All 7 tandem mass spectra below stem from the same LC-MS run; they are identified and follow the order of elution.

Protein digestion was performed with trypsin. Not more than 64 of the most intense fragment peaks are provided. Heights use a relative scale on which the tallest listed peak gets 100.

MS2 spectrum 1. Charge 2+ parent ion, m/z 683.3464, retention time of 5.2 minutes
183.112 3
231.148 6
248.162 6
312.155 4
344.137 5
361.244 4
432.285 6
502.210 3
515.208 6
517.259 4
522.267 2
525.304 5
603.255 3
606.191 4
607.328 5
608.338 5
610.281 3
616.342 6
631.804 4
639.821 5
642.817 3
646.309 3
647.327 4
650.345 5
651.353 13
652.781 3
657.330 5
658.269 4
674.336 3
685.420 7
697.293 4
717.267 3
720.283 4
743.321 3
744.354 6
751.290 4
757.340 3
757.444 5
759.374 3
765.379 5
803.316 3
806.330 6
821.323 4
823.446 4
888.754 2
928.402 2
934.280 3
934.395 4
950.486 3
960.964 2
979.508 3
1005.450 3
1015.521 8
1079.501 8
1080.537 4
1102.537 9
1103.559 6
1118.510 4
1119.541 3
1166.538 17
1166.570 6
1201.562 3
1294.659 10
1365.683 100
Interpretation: AKSEEEM[Oxidation]LAITK, 0.90
Peak labels:
183.112 3 b2-NH3
231.148 6 ?
248.162 6 y2
312.155 4 ?
344.137 5 ?
361.244 4 y3
432.285 6 y4
502.210 3 ?
515.208 6 ?
517.259 4 ?
522.267 2 ?
525.304 5 ?
603.255 3 ?
606.191 4 ?
607.328 5 ?
608.338 5 ?
610.281 3 ?
616.342 6 ?
631.804 4 ?
639.821 5 ?
642.817 3 ?
646.309 3 ?
647.327 4 ?
650.345 5 ?
651.353 13 prec-CH4SO++
652.781 3 ?
657.330 5 ?
658.269 4 ?
674.336 3 prec-H2O++
685.420 7 ?
697.293 4 ?
717.267 3 ?
720.283 4 ?
743.321 3 ?
744.354 6 ?
751.290 4 ?
757.340 3 b7-CH4SO
757.444 5 y7-CH4SO
759.374 3 ?
765.379 5 ?
803.316 3 b7-H2O
806.330 6 ?
821.323 4 b7
823.446 4 ?
888.754 2 ?
928.402 2 ?
934.280 3 ?
934.395 4 ?
950.486 3 y8
960.964 2 ?
979.508 3 ?
1005.450 3 b9
1015.521 8 ?
1079.501 8 ?
1080.537 4 ?
1102.537 9 ?
1103.559 6 ?
1118.510 4 ?
1119.541 3 ?
1166.538 17 ?
1166.570 6 y10
1201.562 3 b11-H2O
1294.659 10 y11
1365.683 100 ?

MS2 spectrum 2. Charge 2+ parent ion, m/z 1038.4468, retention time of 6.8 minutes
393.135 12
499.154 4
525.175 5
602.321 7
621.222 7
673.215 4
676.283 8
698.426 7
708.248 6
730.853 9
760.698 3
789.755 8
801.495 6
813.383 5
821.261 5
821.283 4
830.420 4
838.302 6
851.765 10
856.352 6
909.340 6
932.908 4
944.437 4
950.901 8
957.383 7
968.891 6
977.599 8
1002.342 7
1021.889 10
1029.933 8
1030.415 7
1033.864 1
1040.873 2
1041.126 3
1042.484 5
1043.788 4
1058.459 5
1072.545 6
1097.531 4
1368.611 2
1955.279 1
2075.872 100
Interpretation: NYDNNSFYNNNNNNNIK, 0.90
Peak labels:
393.135 12 b3
499.154 4 ?
525.175 5 ?
602.321 7 y5
621.222 7 b5
673.215 4 ?
676.283 8 y11-NH3++
698.426 7 ?
708.248 6 b6
730.853 9 ?
760.698 3 ?
789.755 8 ?
801.495 6 ?
813.383 5 y7-NH3
821.261 5 ?
821.283 4 ?
830.420 4 y7
838.302 6 b7-NH3
851.765 10 ?
856.352 6 ?
909.340 6 ?
932.908 4 ?
944.437 4 y8
950.901 8 ?
957.383 7 ?
968.891 6 ?
977.599 8 ?
1002.342 7 ?
1021.889 10 ?
1029.933 8 prec-NH3++
1030.415 7 ?
1033.864 1 ?
1040.873 2 ?
1041.126 3 ?
1042.484 5 ?
1043.788 4 ?
1058.459 5 ?
1072.545 6 ?
1097.531 4 ?
1368.611 2 y11
1955.279 1 ?
2075.872 100 ?

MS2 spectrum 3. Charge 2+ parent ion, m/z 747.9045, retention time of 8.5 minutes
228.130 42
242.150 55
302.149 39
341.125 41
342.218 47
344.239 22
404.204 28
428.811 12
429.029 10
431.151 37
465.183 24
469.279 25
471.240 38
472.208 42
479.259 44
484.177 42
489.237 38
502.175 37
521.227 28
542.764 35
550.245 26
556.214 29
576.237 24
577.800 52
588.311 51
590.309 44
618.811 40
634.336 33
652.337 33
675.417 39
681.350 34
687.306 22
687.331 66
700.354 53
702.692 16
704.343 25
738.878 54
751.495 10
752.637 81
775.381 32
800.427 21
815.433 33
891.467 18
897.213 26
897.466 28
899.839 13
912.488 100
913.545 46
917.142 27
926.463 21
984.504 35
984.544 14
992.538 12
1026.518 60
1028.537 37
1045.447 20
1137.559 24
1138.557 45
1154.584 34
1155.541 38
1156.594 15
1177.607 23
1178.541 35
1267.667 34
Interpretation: NLIQNPNIVNNNK, 0.99
Peak labels:
228.130 42 b2
242.150 55 ?
302.149 39 ?
341.125 41 ?
342.218 47 ?
344.239 22 ?
404.204 28 ?
428.811 12 ?
429.029 10 ?
431.151 37 ?
465.183 24 ?
469.279 25 b4
471.240 38 ?
472.208 42 y4-NH3
479.259 44 ?
484.177 42 ?
489.237 38 y4
502.175 37 ?
521.227 28 ?
542.764 35 ?
550.245 26 ?
556.214 29 ?
576.237 24 ?
577.800 52 y10++
588.311 51 y5
590.309 44 ?
618.811 40 ?
634.336 33 y11++
652.337 33 int PNIVNN
675.417 39 ?
681.350 34 ?
687.306 22 ?
687.331 66 ?
700.354 53 ?
702.692 16 ?
704.343 25 ?
738.878 54 ?
751.495 10 ?
752.637 81 ?
775.381 32 ?
800.427 21 ?
815.433 33 y7
891.467 18 ?
897.213 26 ?
897.466 28 ?
899.839 13 ?
912.488 100 y8
913.545 46 ?
917.142 27 ?
926.463 21 ?
984.504 35 ?
984.544 14 ?
992.538 12 ?
1026.518 60 y9
1028.537 37 ?
1045.447 20 ?
1137.559 24 y10-NH3
1138.557 45 ?
1154.584 34 y10
1155.541 38 ?
1156.594 15 ?
1177.607 23 ?
1178.541 35 ?
1267.667 34 y11

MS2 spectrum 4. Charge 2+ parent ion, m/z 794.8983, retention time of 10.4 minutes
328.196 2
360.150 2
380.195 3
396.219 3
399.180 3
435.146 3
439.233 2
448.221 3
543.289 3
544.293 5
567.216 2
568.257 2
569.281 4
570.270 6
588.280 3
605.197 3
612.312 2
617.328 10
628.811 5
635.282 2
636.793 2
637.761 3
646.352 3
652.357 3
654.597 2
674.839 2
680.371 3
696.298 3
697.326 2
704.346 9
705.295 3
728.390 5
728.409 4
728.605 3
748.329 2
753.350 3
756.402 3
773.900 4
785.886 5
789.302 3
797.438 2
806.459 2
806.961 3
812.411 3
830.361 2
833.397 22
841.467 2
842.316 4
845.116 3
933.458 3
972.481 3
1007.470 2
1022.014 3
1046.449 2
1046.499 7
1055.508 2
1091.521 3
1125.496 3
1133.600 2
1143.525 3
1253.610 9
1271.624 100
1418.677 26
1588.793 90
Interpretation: LGFPQNVESGVDQAK, 0.90
Peak labels:
328.196 2 y3-H2O
360.150 2 ?
380.195 3 ?
396.219 3 ?
399.180 3 ?
435.146 3 ?
439.233 2 ?
448.221 3 ?
543.289 3 b5
544.293 5 ?
567.216 2 ?
568.257 2 ?
569.281 4 ?
570.270 6 ?
588.280 3 ?
605.197 3 ?
612.312 2 ?
617.328 10 y6
628.811 5 ?
635.282 2 ?
636.793 2 ?
637.761 3 ?
646.352 3 ?
652.357 3 ?
654.597 2 ?
674.839 2 ?
680.371 3 ?
696.298 3 ?
697.326 2 ?
704.346 9 y7
705.295 3 ?
728.390 5 ?
728.409 4 a7
728.605 3 ?
748.329 2 ?
753.350 3 ?
756.402 3 b7
773.900 4 ?
785.886 5 prec-H2O++
789.302 3 ?
797.438 2 ?
806.459 2 ?
806.961 3 ?
812.411 3 ?
830.361 2 ?
833.397 22 y8
841.467 2 ?
842.316 4 ?
845.116 3 ?
933.458 3 ?
972.481 3 b9
1007.470 2 ?
1022.014 3 ?
1046.449 2 ?
1046.499 7 y10
1055.508 2 ?
1091.521 3 ?
1125.496 3 ?
1133.600 2 ?
1143.525 3 ?
1253.610 9 y12-H2O
1271.624 100 y12
1418.677 26 y13
1588.793 90 prec

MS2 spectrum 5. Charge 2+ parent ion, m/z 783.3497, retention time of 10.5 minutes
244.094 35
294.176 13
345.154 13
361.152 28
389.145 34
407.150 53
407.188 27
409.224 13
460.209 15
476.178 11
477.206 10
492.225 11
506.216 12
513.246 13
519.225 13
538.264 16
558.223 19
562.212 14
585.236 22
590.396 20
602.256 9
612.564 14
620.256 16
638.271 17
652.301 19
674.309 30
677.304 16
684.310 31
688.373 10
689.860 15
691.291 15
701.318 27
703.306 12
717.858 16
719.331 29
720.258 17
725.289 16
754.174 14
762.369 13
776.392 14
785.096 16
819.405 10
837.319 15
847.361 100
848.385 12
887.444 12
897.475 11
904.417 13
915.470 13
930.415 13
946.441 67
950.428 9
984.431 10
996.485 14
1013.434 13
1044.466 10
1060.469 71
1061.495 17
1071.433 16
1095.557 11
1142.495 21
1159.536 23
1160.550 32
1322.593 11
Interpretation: ENYVNVYM[Oxidation]ENFK, 0.99
Peak labels:
244.094 35 b2
294.176 13 y2
345.154 13 ?
361.152 28 ?
389.145 34 b3-H2O
407.150 53 b3
407.188 27 ?
409.224 13 ?
460.209 15 ?
476.178 11 ?
477.206 10 ?
492.225 11 ?
506.216 12 b4
513.246 13 ?
519.225 13 ?
538.264 16 ?
558.223 19 ?
562.212 14 ?
585.236 22 ?
590.396 20 ?
602.256 9 b5-H2O
612.564 14 ?
620.256 16 b5
638.271 17 ?
652.301 19 ?
674.309 30 ?
677.304 16 ?
684.310 31 y5
688.373 10 ?
689.860 15 ?
691.291 15 ?
701.318 27 b6-H2O
703.306 12 ?
717.858 16 ?
719.331 29 b6
720.258 17 ?
725.289 16 ?
754.174 14 ?
762.369 13 ?
776.392 14 ?
785.096 16 ?
819.405 10 ?
837.319 15 ?
847.361 100 y6
848.385 12 ?
887.444 12 ?
897.475 11 ?
904.417 13 ?
915.470 13 ?
930.415 13 ?
946.441 67 y7
950.428 9 ?
984.431 10 ?
996.485 14 ?
1013.434 13 ?
1044.466 10 ?
1060.469 71 y8
1061.495 17 ?
1071.433 16 ?
1095.557 11 ?
1142.495 21 y9-NH3
1159.536 23 y9
1160.550 32 y9 isotope
1322.593 11 y10

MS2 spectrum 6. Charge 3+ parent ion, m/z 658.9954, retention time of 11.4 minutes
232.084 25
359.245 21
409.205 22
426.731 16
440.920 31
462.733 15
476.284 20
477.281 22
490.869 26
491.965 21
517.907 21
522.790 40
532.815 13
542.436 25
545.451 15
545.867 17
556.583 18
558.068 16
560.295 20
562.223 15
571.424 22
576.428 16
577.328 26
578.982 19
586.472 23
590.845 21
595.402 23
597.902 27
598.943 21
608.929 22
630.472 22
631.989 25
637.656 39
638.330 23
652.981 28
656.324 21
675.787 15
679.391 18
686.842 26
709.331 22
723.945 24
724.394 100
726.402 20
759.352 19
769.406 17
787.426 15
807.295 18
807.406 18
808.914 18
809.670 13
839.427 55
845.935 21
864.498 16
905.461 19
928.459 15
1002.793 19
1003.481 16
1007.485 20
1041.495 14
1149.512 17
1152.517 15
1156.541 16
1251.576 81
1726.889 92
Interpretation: TM[Oxidation]LSEKLDTTDFTSTIR, 0.90
Peak labels:
232.084 25 ?
359.245 21 ?
409.205 22 ?
426.731 16 ?
440.920 31 ?
462.733 15 ?
476.284 20 y4
477.281 22 ?
490.869 26 ?
491.965 21 ?
517.907 21 ?
522.790 40 ?
532.815 13 ?
542.436 25 ?
545.451 15 ?
545.867 17 ?
556.583 18 ?
558.068 16 ?
560.295 20 ?
562.223 15 ?
571.424 22 ?
576.428 16 ?
577.328 26 y5
578.982 19 ?
586.472 23 ?
590.845 21 ?
595.402 23 ?
597.902 27 ?
598.943 21 ?
608.929 22 ?
630.472 22 ?
631.989 25 ?
637.656 39 ?
638.330 23 ?
652.981 28 ?
656.324 21 ?
675.787 15 ?
679.391 18 ?
686.842 26 ?
709.331 22 ?
723.945 24 ?
724.394 100 y6
726.402 20 ?
759.352 19 ?
769.406 17 ?
787.426 15 ?
807.295 18 ?
807.406 18 y14++
808.914 18 ?
809.670 13 ?
839.427 55 y7
845.935 21 ?
864.498 16 ?
905.461 19 ?
928.459 15 y16-H2O++
1002.793 19 ?
1003.481 16 ?
1007.485 20 ?
1041.495 14 ?
1149.512 17 ?
1152.517 15 ?
1156.541 16 y10
1251.576 81 b11
1726.889 92 y15

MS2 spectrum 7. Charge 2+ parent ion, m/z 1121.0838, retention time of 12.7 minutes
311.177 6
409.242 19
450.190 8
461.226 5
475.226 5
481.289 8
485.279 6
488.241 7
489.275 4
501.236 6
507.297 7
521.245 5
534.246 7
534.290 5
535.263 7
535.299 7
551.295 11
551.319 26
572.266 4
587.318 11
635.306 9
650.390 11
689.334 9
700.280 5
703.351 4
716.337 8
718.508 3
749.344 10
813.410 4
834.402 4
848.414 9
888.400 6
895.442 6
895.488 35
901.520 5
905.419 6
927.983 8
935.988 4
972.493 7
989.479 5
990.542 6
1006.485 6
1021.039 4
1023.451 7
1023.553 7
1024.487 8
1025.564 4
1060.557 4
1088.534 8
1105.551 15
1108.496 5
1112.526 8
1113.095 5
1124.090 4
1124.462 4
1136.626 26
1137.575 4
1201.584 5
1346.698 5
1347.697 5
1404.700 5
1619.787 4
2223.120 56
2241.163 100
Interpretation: VTVAYAENGTVLQGSTVAAVYK, 0.99
Peak labels:
311.177 6 ?
409.242 19 y3
450.190 8 ?
461.226 5 ?
475.226 5 ?
481.289 8 ?
485.279 6 ?
488.241 7 ?
489.275 4 ?
501.236 6 ?
507.297 7 ?
521.245 5 ?
534.246 7 ?
534.290 5 b5
535.263 7 ?
535.299 7 ?
551.295 11 ?
551.319 26 y5
572.266 4 ?
587.318 11 b6-H2O
635.306 9 ?
650.390 11 y6
689.334 9 ?
700.280 5 ?
703.351 4 ?
716.337 8 ?
718.508 3 ?
749.344 10 ?
813.410 4 ?
834.402 4 ?
848.414 9 b8
888.400 6 b9-NH3
895.442 6 ?
895.488 35 y9
901.520 5 ?
905.419 6 b9
927.983 8 ?
935.988 4 y18++
972.493 7 ?
989.479 5 ?
990.542 6 ?
1006.485 6 b10
1021.039 4 y20++
1023.451 7 ?
1023.553 7 y10
1024.487 8 ?
1025.564 4 ?
1060.557 4 ?
1088.534 8 b11-NH3
1105.551 15 b11
1108.496 5 ?
1112.526 8 ?
1113.095 5 ?
1124.090 4 ?
1124.462 4 ?
1136.626 26 y11
1137.575 4 ?
1201.584 5 ?
1346.698 5 b13
1347.697 5 b13 isotope
1404.700 5 ?
1619.787 4 ?
2223.120 56 ?
2241.163 100 prec